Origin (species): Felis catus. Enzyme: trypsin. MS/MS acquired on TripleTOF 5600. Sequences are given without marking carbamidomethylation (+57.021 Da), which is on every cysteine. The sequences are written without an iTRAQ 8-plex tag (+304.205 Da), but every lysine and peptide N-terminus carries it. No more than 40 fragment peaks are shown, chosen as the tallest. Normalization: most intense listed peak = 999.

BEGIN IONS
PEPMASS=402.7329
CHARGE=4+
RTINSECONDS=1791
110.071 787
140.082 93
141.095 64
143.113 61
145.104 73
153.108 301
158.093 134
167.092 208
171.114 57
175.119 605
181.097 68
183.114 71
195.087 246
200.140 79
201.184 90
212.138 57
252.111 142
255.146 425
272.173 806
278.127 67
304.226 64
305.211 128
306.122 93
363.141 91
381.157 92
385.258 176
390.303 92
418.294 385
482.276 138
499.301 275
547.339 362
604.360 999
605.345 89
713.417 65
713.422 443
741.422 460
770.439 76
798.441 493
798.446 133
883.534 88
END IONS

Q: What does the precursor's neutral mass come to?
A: First m/z − 1.00728, then × 4: 1606.902 Da.

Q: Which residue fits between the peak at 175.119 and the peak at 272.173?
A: Gap: 97.054 | Match: proline (P) | Residue mass: 97.053

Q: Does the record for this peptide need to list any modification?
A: None to report.

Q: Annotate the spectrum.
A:
ion	m/z
y1 +R	175.119
y2 +P	272.173
y3 +L	385.258
y4 +N	499.301
b1 +L	418.294
b2 +E	547.339
b3 +G	604.360
b4 +H	741.422
b5 +G	798.441
y1-NH3	158.093
y2-NH3	255.146
y4-NH3	482.276
a1	390.303
a4	713.422
GH-CO internal	167.092
GL internal	171.114
GH internal	195.087
GHG internal	252.111
imm H	110.071
cleaved tag	305.211

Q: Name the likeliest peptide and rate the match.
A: LEGHGLPTNLPR [99%]

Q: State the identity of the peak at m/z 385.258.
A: What appears at m/z 385.258 is y3, namely the last 3 residues (LPR), charge 1+.

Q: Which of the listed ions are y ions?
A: y1, y2, y3 and y4.